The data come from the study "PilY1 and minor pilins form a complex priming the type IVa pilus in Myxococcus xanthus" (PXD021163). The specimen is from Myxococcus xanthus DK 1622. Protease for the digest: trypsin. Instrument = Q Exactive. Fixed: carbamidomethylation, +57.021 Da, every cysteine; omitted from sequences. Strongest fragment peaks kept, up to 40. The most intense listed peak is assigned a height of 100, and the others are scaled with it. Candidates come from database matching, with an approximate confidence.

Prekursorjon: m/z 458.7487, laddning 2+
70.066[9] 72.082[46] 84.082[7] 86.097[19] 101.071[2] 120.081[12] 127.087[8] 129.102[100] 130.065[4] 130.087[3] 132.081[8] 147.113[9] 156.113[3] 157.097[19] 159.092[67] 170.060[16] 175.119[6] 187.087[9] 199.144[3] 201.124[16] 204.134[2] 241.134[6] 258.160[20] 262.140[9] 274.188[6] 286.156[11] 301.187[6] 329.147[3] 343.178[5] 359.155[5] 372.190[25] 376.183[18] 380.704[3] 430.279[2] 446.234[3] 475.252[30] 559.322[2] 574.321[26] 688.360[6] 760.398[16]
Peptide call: GVWVVNDK
Match probability: 0.99
Not ruled out: none close
Modifications: none; Precursor mass error: +1.6 ppm; Matched intensity: 75%; Bond coverage: 6 of 7; From protein: Lipoprotein (MXAN_6658, Q1CXU8); Organism: Myxococcus xanthus; Measured neutral mass: 915.483 Da; Residues whose order the peaks leave open: G1-V2
Peak labels:
mz,ion
72.082,Imm-V
84.082,Imm-K-NH3
129.102,a2
130.087,y1-NH3
147.113,y1
157.097,b2
159.092,Imm-W
199.144,internal VV
258.160,internal VW-CO
262.140,y2
286.156,internal VW
329.147,internal VND
343.178,b3
359.155,y3-NH3
372.190,y6-NH3(2+)
376.183,y3
380.704,y6(2+)
475.252,y4
574.321,y5
760.398,y6